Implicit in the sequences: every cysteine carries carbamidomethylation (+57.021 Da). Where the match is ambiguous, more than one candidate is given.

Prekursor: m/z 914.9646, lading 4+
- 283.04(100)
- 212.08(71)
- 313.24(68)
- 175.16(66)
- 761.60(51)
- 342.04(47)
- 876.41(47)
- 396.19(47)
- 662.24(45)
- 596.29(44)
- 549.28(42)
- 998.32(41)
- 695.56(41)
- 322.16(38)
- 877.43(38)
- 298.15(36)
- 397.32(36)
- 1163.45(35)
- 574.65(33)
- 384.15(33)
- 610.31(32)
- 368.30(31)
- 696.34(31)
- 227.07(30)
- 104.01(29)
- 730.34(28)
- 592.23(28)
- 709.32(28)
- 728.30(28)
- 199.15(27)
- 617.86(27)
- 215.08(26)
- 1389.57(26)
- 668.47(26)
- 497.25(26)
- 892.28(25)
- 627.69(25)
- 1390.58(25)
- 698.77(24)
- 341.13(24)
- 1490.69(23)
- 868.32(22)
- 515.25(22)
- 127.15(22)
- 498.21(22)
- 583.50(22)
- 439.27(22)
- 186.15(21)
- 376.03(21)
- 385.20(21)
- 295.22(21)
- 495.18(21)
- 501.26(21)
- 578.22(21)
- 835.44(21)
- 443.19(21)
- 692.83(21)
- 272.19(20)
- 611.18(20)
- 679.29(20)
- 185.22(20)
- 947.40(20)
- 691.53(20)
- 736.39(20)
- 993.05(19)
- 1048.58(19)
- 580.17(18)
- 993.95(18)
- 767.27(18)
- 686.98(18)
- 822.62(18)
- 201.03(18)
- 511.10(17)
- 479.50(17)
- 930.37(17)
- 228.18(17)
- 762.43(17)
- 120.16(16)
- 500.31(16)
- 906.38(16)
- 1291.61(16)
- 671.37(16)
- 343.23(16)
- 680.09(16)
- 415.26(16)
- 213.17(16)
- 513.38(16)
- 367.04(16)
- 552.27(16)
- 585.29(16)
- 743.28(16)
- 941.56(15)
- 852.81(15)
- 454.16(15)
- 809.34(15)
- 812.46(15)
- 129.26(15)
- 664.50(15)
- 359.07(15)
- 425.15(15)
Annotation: 104.01 imm M, 120.16 imm F, 175.16 y1, 272.19 a3, 322.16 y2, 396.19 b4-H2O, 497.25 b5-H2O, 515.25 b5, 549.28 y4, 662.24 y5, 695.56 y12 2+, 761.60 y6, 762.43 y6 M+1, 812.46 b8, 876.41 y7, 947.40 y8, 993.05 y18 2+, 1048.58 y9, 1163.45 y10, 1389.57 y12, 1390.58 y12 M+1, 1490.69 y13
Match: AMPNTPSLVNAGMTSVTPNALVTPEDTADVLNIFR
Confidence: 90%
Modified residues: none
Theoretical neutral mass: 3655.8226 Da
Precursor error: +1.8 ppm
Matched intensity: 27%

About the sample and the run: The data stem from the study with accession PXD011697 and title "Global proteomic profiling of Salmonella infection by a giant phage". Origin (species): Salmonella phage SPN3US. Protein cleavage by trypsin. Instrument | Orbitrap Fusion Lumos. Low-resolution MS/MS; allow 0.5 m/z on fragment masses.